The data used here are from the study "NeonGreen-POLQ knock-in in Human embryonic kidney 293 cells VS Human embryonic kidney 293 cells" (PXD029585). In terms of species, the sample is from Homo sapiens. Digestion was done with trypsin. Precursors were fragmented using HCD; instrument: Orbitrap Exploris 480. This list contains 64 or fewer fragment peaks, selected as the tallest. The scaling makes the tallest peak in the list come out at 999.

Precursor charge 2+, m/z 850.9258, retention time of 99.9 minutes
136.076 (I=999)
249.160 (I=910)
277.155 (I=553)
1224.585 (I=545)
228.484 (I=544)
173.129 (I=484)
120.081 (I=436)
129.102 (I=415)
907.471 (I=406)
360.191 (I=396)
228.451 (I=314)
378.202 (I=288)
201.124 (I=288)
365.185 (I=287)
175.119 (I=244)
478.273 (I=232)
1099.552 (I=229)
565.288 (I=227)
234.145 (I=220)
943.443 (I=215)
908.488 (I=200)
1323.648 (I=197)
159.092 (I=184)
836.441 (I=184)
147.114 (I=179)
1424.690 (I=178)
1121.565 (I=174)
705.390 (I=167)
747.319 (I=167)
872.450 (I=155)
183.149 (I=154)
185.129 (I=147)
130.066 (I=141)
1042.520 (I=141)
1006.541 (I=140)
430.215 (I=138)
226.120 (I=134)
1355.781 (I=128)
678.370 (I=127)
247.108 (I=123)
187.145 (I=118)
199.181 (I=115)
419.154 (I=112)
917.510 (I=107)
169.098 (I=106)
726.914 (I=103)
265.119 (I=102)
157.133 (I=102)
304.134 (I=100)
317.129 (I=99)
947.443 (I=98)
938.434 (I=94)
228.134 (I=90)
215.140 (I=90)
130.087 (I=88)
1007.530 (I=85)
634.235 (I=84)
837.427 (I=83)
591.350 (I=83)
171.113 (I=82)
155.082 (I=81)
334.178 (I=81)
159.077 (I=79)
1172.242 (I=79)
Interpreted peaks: 147.114: y1 +K | 234.145: y2 +S | 365.185: y3 +M | 478.273: y4 +I | 591.350: y5 +I | 705.390: y6 +N | 836.441: y7 +M | 907.471: y8 +A | 1006.541: y9 +V | 1121.565: y10 +D | 1224.585: y11 +C | 1323.648: y12 +V | 1424.690: y13 +T | 277.155: b2 +LY | 378.202: b3 +T | 129.102: y1-H2O | 130.087: y1-NH3 | 360.191: b3-H2O | 249.160: a2 | 171.113: VA internal | 173.129: TV-CO internal | 201.124: TV internal | 228.134: NI internal | 247.108: YT-H2O internal | 265.119: YT internal | 304.134: TVC internal | 317.129: AMN internal | 430.215: AMNI internal | 136.076: immonium Y
Sequence: LYTVCDVAMNIIMSK
Estimated confidence: 0.99
Other contenders: none found
Theoretical neutral mass: 1699.8347 Da
Mass error: +1.4 ppm
Matched intensity: 60%
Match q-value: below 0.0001
Protein match: Sister chromatid cohesion protein PDS5 homolog B (PDS5B, Q9NTI5)
Residues: 1065-1079
Organism: Homo sapiens
Neutral mass: 1699.837 Da